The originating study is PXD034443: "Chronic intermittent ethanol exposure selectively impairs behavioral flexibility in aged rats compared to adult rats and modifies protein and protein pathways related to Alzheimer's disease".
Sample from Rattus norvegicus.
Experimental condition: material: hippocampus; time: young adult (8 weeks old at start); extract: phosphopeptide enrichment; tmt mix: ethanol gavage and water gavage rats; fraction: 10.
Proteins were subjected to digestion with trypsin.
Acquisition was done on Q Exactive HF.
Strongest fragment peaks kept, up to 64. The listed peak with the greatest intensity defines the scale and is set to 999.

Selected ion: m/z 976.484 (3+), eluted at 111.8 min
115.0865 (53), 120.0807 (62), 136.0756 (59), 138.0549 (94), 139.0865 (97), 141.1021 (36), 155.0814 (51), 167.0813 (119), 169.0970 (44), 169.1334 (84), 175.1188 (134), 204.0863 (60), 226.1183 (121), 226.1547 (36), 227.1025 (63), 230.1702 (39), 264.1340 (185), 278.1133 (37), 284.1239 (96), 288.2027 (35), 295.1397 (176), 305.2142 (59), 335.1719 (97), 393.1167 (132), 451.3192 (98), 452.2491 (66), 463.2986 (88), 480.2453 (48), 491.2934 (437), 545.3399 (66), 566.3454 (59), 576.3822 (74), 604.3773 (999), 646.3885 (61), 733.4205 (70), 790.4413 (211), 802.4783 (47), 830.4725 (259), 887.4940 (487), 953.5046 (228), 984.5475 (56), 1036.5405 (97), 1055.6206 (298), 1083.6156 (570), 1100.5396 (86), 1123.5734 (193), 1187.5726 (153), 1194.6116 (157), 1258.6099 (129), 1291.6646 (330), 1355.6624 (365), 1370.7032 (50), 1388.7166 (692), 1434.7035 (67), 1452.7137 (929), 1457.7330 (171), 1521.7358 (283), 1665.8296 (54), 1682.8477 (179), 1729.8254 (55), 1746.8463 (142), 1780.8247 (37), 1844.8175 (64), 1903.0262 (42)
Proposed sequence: [TMTpro]-WLPEGPVPQS[Phospho]PPASM[Oxidation]YGSTGSLIR - 99%
Mods: a TMTpro tag on the N-terminus, phosphorylation on S10 and oxidation on M15 | Monoisotopic mass: 2926.4261 Da | Bonds covered: 18 of 23 | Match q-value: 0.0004 | Neutral mass: 2926.430 Da | Order not shown by the fragments: P3-E4, P8-S10, G20-L22
Peaks accounted for: immonium Y at 136.0756, PA-CO internal at 141.1021, GP internal at 155.0814, PA internal at 169.0970, y1 at 175.1188, PQ internal at 226.1183, PE internal at 227.1025, PEG internal at 284.1239, y2 at 288.2027, tag ion at 305.2142, PQS[Phospho] internal at 393.1167, a1 at 463.2986, PEGPV internal at 480.2453, b1 at 491.2934, y5 at 545.3399, a2 at 576.3822, b2 at 604.3773, y6 at 646.3885, y7 at 733.4205, y8 at 790.4413, a4 at 802.4783, b4 at 830.4725, b5 at 887.4940, y9 at 953.5046, b6 at 984.5475, y10-CH4SO at 1036.5405, a7 at 1055.6206, b7 at 1083.6156, y10 at 1100.5396, y11-CH4SO at 1123.5734, y11 at 1187.5726, y12-CH4SO at 1194.6116, y12 at 1258.6099, y13-CH4SO at 1291.6646, y13 at 1355.6624, y14-CH4SO at 1388.7166, y14-H2O at 1434.7035, y14 at 1452.7137, y15-H3PO4 at 1521.7358, y17-H3PO4 at 1746.8463, y17-CH4SO at 1780.8247, y17 at 1844.8175